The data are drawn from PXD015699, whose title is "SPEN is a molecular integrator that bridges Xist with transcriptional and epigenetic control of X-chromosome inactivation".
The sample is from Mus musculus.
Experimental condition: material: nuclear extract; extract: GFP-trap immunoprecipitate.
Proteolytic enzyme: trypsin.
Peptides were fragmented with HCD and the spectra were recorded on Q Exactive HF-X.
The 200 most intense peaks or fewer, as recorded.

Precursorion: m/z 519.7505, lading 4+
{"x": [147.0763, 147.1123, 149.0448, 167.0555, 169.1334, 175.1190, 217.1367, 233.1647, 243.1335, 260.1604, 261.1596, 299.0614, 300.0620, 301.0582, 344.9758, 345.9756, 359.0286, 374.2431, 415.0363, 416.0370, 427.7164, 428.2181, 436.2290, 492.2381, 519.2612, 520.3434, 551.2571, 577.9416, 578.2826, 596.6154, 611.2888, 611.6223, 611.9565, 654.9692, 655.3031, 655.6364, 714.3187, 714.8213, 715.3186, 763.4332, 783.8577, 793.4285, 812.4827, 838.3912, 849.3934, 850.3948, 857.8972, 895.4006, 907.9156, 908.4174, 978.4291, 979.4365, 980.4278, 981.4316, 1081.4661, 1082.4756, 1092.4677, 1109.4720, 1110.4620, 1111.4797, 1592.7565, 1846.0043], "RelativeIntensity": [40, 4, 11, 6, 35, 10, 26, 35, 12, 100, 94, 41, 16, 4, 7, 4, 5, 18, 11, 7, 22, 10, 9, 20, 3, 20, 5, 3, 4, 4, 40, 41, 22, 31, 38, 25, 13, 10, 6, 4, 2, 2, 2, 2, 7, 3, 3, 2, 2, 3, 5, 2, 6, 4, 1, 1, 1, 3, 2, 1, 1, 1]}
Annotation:
175.1190,y_1+
436.2290,y_3+
551.2571,y_4+
427.7164,y_6++
492.2381,y_7++
714.3187,y_11++
611.2888,y_14+++
654.9692,y_15+++
596.6154,b_14+++
1081.4661,y_8-NH3+
783.8577,y_12-NH3++
907.9156,y_14-NH3++
217.1367,a_2+
428.2181,y_6++ isotope
611.6223,y_14+++ isotope
611.9565,y_14+++ 2nd isotope
655.3031,y_15+++ isotope
655.6364,y_15+++ 2nd isotope
714.8213,y_11++ isotope
715.3186,y_11++ 2nd isotope
908.4174,y_14-NH3++ isotope
1082.4756,y_8-NH3+ isotope
Suggested sequence: IMTFRPTMDEFRDFNR 0.99
Mods: none
Elemental formula: C91H138N26O26S2
Error: +0.6 ppm
Bonds covered: 9 of 15
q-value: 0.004
Observed mass: 2074.973 Da